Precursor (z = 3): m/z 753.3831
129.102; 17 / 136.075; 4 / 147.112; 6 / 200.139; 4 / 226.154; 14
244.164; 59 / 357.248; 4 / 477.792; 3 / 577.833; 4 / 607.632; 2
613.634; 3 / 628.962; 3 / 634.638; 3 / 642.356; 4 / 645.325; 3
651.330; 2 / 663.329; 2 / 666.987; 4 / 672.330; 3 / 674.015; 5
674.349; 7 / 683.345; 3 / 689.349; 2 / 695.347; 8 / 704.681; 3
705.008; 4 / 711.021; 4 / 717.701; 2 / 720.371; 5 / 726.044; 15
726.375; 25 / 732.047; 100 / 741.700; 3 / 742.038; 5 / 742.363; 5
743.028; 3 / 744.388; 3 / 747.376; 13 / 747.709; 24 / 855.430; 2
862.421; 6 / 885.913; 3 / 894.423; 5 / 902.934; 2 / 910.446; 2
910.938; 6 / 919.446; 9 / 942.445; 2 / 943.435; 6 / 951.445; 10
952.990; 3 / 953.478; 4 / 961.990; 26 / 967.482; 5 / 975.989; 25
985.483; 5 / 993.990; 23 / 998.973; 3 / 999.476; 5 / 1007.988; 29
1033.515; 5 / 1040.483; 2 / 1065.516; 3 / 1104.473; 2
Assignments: 147.112: y1 +K | 244.164: y2 +P | 357.248: y3 +L | 477.792: y8++ | 577.833: y10++ +AE | 642.356: y11++ +E | 1104.473: b8 | 894.423: b14++ | 951.445: b15++ +N | 1007.988: b16++ +L | 129.102: y1-H2O | 226.154: y2-H2O | 855.430: y14-H2O++ | 885.913: b14-NH3++ | 942.445: b15-H2O++ | 998.973: b16-H2O++ | 999.476: b16-NH3++ | 200.139: a2 | 732.047: precursor-CH4SO+++ | 747.376: precursor-H2O+++ | 747.709: precursor-NH3+++
Call: QVM(ox)REWEEAERQAKNLPK (good, 90%)
PTMs: oxidation on M3
Chemical formula: C96H156N30O31S
Monoisotopic mass: 2257.1273 Da
Precursor error: +0.1 ppm
Cleavages seen: 7 of 17
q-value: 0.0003
Species: Homo sapiens
Stretches of unproven order: Q1-E7, A9-E10, R11-K14

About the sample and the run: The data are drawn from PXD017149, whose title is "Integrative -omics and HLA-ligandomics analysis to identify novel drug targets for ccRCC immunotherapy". Sample origin: Homo sapiens. Sample conditions: material: tumor tissue; clinical group: clear cell renal cell carcinoma; extract: HLA class II peptides (Tü39 and L243 immunoprecipitation). The peptides were not produced by a protease digestion step. Spectra from LTQ Orbitrap, fragmentation method HCD.